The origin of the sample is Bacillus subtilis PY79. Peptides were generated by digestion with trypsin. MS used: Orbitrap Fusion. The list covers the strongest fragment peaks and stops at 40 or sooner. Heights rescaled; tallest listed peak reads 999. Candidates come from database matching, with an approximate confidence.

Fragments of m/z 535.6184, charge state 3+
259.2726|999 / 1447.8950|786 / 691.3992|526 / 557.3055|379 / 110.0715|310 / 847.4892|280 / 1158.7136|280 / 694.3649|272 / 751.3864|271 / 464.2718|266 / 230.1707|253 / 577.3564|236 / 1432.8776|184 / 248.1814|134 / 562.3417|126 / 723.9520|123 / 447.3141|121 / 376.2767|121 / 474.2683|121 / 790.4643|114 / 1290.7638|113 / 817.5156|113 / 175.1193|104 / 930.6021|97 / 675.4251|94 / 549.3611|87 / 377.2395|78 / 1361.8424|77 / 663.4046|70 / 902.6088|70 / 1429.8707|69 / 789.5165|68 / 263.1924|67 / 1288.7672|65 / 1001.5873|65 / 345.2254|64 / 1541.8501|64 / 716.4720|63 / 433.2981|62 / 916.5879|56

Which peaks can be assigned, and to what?
175.1193 → y1
345.2254 → y3
474.2683 → y4
377.2395 → b1
464.2718 → b2
577.3564 → b3
691.3992 → b4
790.4643 → b5
847.4892 → b6
557.3055 → y5-CH4SO
694.3649 → y6-CH4SO
751.3864 → y7-CH4SO
549.3611 → a3
663.4046 → a4
110.0715 → H immonium
230.1707 → cleaved tag

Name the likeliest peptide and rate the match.
[TMT6plex]-FSINVGHM[Oxidation]EVAR (prob. 99%)
Further peaks fit a co-eluting peptide: [TMT6plex]-K[TMT6plex]ETLLDAK[TMT6plex] (3+), giving y1 376.2767, y2 447.3141, y3 562.3417, y4 675.4251, b2 716.4720, b3 817.5156, b4 930.6021, b6 1158.7136